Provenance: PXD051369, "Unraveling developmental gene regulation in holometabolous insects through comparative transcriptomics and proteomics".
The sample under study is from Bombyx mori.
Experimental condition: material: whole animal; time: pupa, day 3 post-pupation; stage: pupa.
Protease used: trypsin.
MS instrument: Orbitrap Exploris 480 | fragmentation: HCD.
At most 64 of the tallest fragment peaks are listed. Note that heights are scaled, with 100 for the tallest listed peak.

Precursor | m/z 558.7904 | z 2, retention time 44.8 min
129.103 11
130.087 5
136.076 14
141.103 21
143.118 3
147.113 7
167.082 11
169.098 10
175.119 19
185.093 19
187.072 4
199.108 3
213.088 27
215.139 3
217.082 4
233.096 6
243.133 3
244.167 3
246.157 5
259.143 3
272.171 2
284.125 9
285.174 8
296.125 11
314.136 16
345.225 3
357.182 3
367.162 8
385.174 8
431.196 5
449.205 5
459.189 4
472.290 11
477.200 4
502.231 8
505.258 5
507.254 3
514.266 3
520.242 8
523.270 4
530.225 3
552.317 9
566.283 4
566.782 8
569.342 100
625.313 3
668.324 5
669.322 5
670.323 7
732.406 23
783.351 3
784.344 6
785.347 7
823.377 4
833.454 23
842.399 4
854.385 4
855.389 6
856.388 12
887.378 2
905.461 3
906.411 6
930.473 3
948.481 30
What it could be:
1. APDTYPPVTR 0.99
Error: +4.6 ppm; Intensity explained: 66%; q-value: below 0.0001
Peak identities: {"175.12": "y1+ +R", "472.29": "y4+ +PVT", "569.34": "y5+ +P", "285.17": "y5++", "732.41": "y6+ +Y", "833.45": "y7+ +T", "948.48": "y8+ +D", "523.27": "y9++ +P", "169.10": "b2+ +AP", "284.13": "b3+ +D", "385.17": "b4+ +T", "259.14": "y2-NH3+", "552.32": "y5-NH3+", "930.47": "y8-H2O+", "514.27": "y9-H2O++", "367.16": "b4-H2O+", "530.23": "b5-H2O+", "141.10": "a2+", "185.09": "internal PD-CO", "213.09": "internal PD", "217.08": "internal DT", "296.13": "internal PDT-H2O", "314.14": "internal PDT", "477.20": "internal PDTY", "136.08": "imm(Y)"}
Apparently also in the isolation window: EMADYC[+57.0215]VAR (2+, m/z 557.74): y2+ 246.16, y3+ 345.23, y4+ 505.26, y5+ 668.32, y6+ 783.35, y7+ 854.39